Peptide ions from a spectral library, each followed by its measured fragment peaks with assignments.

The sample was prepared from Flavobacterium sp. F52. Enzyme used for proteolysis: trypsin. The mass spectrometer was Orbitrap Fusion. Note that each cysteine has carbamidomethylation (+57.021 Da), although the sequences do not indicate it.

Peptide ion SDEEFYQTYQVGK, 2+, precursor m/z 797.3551
  mass=203.068, height=4 "b2"
  mass=259.093, height=8 "internal EE"
  mass=292.137, height=6
  mass=296.093, height=4
  mass=303.202, height=23 "y3"
  mass=314.098, height=8 "b3-H2O"
  mass=320.122, height=6
  mass=332.108, height=39 "b3"
  mass=374.118, height=7 "internal DEE"
  mass=388.151, height=8 "internal EEF-H2O"
  mass=393.178, height=9 "internal YQT"
  mass=406.157, height=8 "internal EEF"
  mass=414.230, height=8 "y4-NH3"
  mass=416.145, height=6
  mass=431.258, height=28 "y4"
  mass=433.159, height=11
  mass=439.197, height=5 "internal FYQ"
  mass=443.138, height=17 "b4-H2O"
  mass=461.152, height=81 "b4"
  mass=485.242, height=5 "y8-NH3 2+"
  mass=558.292, height=4
  mass=562.214, height=9
  mass=563.199, height=14
  mass=567.281, height=12 "y9 2+"
  mass=572.195, height=11
  mass=576.289, height=8
  mass=579.192, height=8
  mass=579.293, height=5
  mass=580.224, height=32 "a5"
  mass=590.204, height=27 "b5-H2O"
  mass=594.320, height=27 "y5"
  mass=608.216, height=66 "b5"
  mass=631.804, height=6 "y10 2+"
  mass=675.317, height=5
  mass=678.805, height=20
  mass=687.319, height=6 "y11-H2O 2+"
  mass=695.370, height=83 "y6"
  mass=696.826, height=11
  mass=709.276, height=5
  mass=742.355, height=5
  mass=743.280, height=11 "a6"
  mass=753.268, height=10 "b6-H2O"
  mass=771.278, height=24 "b6"
  mass=777.339, height=6
  mass=780.838, height=5
  mass=788.318, height=5
  mass=788.353, height=7 "parent-H2O 2+"
  mass=788.848, height=16 "parent-NH3 2+"
  mass=793.393, height=7
  mass=799.063, height=17
  mass=799.344, height=5
  mass=799.404, height=15
  mass=799.501, height=4
  mass=804.427, height=4
  mass=806.401, height=16 "y7-NH3"
  mass=823.425, height=89 "y7"
  mass=899.338, height=6 "b7"
  mass=930.445, height=4
  mass=968.490, height=7 "y8-H2O"
  mass=986.492, height=100 "y8"
  mass=1000.381, height=8 "b8"
  mass=1133.559, height=35 "y9"
  mass=1136.593, height=6
  mass=1263.614, height=6
Probability correct: 0.99

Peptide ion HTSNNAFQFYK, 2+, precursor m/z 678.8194
  mass=300.140, height=9
  mass=301.137, height=5
  mass=310.179, height=10 "y2"
  mass=362.204, height=7
  mass=400.209, height=7
  mass=424.217, height=6
  mass=451.205, height=9
  mass=457.244, height=14 "y3"
  mass=554.234, height=6 "b5"
  mass=560.300, height=5
  mass=568.807, height=5
  mass=584.221, height=5
  mass=585.298, height=8 "y4"
  mass=593.728, height=6
  mass=605.730, height=7
  mass=607.294, height=7
  mass=612.257, height=5
  mass=612.847, height=7
  mass=613.344, height=11
  mass=625.267, height=13 "b6"
  mass=639.766, height=7
  mass=642.264, height=7
  mass=642.322, height=5
  mass=647.310, height=6
  mass=648.262, height=10
  mass=655.375, height=25
  mass=656.378, height=34
  mass=656.765, height=15
  mass=656.814, height=6
  mass=657.271, height=20
  mass=657.779, height=36
  mass=661.306, height=11
  mass=661.779, height=20
  mass=669.812, height=100 "parent-H2O 2+"
  mass=670.284, height=50
  mass=670.350, height=13
  mass=670.775, height=22
  mass=671.298, height=13
  mass=680.804, height=8
  mass=680.815, height=11
  mass=680.839, height=8
  mass=680.871, height=6
  mass=701.343, height=6
  mass=702.353, height=6
  mass=727.411, height=6
  mass=732.375, height=8 "y5"
  mass=754.318, height=6 "b7-H2O"
  mass=766.409, height=25
  mass=827.460, height=6
  mass=828.459, height=7
  mass=829.467, height=7
  mass=873.447, height=5
  mass=879.495, height=11
  mass=880.498, height=12
  mass=900.395, height=10 "b8"
  mass=900.503, height=6
  mass=938.462, height=8
  mass=955.516, height=7
  mass=956.522, height=21
  mass=957.530, height=30
  mass=1047.460, height=10 "b9"
  mass=1056.597, height=8
  mass=1118.518, height=15 "y9"
  mass=1127.633, height=7
Probability correct: 0.99

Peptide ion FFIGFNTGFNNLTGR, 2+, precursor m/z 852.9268
  mass=267.151, height=30 "a2"
  mass=295.143, height=97 "b2"
  mass=296.150, height=33
  mass=333.187, height=20 "y3"
  mass=395.209, height=15
  mass=397.204, height=15
  mass=408.228, height=20 "b3"
  mass=424.203, height=12
  mass=465.248, height=51 "b4"
  mass=499.233, height=38
  mass=508.290, height=17
  mass=514.789, height=18
  mass=536.283, height=24
  mass=560.310, height=20 "y5"
  mass=579.291, height=16
  mass=584.322, height=33 "a5"
  mass=589.327, height=22
  mass=612.311, height=18 "b5"
  mass=613.323, height=14
  mass=632.292, height=18
  mass=632.318, height=13
  mass=640.804, height=29 "y12-NH3 2+"
  mass=649.812, height=13
  mass=652.827, height=13
  mass=654.823, height=15
  mass=654.838, height=21
  mass=654.849, height=13
  mass=674.357, height=20 "y6"
  mass=679.835, height=12
  mass=680.331, height=21
  mass=696.858, height=22 "y13-H2O 2+"
  mass=697.347, height=15 "y13-NH3 2+"
  mass=705.385, height=18
  mass=705.857, height=91 "y13 2+"
  mass=706.359, height=100 "y13 2+ 13C"
  mass=711.390, height=17
  mass=726.360, height=19 "b6"
  mass=740.919, height=13
  mass=741.486, height=18
  mass=768.432, height=12
  mass=779.378, height=13
  mass=779.925, height=17
  mass=803.903, height=13
  mass=804.388, height=12 "y7-NH3"
  mass=813.400, height=12
  mass=821.423, height=32 "y7"
  mass=821.892, height=19
  mass=828.416, height=12
  mass=830.405, height=15
  mass=836.405, height=26
  mass=843.922, height=53 "parent-H2O 2+"
  mass=843.965, height=16
  mass=844.420, height=82 "parent-NH3 2+"
  mass=844.468, height=20
  mass=845.446, height=16
  mass=878.443, height=60 "y8"
  mass=879.447, height=80
  mass=926.560, height=13
  mass=979.493, height=51 "y9"
  mass=1020.509, height=17
  mass=1093.540, height=49 "y10"
  mass=1169.658, height=15
  mass=1297.620, height=31 "y12"
  mass=1298.643, height=20
Probability correct: 0.99